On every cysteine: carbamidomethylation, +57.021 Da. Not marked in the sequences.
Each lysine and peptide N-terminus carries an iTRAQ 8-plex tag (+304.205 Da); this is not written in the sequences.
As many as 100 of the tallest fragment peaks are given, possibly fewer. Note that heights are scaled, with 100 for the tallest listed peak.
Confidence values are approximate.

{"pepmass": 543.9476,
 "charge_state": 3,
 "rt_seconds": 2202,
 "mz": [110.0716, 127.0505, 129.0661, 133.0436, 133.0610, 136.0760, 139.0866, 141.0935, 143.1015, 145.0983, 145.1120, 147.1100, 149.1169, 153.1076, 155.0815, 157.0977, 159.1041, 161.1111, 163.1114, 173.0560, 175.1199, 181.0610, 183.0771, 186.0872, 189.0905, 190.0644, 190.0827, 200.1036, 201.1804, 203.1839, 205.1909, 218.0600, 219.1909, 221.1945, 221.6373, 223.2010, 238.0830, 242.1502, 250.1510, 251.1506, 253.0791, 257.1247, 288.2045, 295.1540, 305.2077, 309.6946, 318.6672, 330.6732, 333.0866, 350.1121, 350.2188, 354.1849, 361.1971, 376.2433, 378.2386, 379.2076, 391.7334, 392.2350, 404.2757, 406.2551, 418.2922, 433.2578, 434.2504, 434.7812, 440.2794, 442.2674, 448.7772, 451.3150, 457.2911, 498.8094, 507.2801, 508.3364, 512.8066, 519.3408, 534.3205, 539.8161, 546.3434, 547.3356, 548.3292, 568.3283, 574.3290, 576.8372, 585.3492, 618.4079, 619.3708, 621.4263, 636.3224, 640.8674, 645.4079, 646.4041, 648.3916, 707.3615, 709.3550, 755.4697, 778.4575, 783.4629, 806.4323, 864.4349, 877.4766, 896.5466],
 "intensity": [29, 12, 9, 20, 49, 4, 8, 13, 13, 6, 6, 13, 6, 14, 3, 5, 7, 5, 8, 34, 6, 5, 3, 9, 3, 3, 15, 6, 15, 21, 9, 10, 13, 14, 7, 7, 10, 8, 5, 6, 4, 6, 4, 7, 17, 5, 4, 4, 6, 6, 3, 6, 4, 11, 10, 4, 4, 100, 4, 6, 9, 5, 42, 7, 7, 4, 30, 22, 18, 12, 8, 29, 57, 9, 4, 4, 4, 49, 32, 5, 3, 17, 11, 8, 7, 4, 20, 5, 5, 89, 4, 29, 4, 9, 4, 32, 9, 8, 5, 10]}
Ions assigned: 133.0610 is y1 +N; 190.0827 is y2 +G; 350.1121 is y3 +C; 434.2504 is b1 +E; 547.3356 is b2 +I; 646.4041 is b3 +V; 783.4629 is b4 +H; 392.2350 is b4^2+; 896.5466 is b5 +I; 448.7772 is b5^2+; 512.8066 is b6^2+ +Q; 548.3292 is b7^2+ +A; 576.8372 is b8^2+ +G; 640.8674 is b9^2+ +Q; 173.0560 is y2-17; 333.0866 is y3-17; 539.8161 is b7-17^2+; 568.3283 is b8-17^2+; 406.2551 is a1; 519.3408 is a2; 618.4079 is a3; 755.4697 is a4; 129.0661 is internal AG; 186.0872 is internal GQ; 190.0644 is internal CG-28; 200.1036 is internal QA; 218.0600 is internal CG; 242.1502 is internal IQ; 251.1506 is internal HI; 257.1247 is internal QAG; 350.2188 is internal IVH; 379.2076 is internal HIQ; 110.0716 is imm. H; 133.0436 is imm. C(cam)
Putative peptide: EIVHIQAGQCGN [low, 50%]; else EIVHLQAGQCGN [low, 50%]
Mass alone cannot separate the I and L versions.
Measured neutral mass: 1628.821 Da

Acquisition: Sampled organism(s): Sus scrofa domesticus. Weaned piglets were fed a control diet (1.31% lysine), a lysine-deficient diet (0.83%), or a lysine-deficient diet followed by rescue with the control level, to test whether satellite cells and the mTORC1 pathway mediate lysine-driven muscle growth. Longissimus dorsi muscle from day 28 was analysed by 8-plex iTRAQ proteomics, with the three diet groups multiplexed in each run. Experimental condition: run type: fraction series; strain: Duroc x Landrace x Large White crossbred; material: longissimus dorsi skeletal muscle; multiplexed diets: control (1.31% lysine), lysine deficiency (0.83% lysine), lysine rescue, pooled reference; fraction: 12. The sample was digested using trypsin. The peptide ions were fragmented by HCD; the mass spectrometer was Orbitrap Fusion.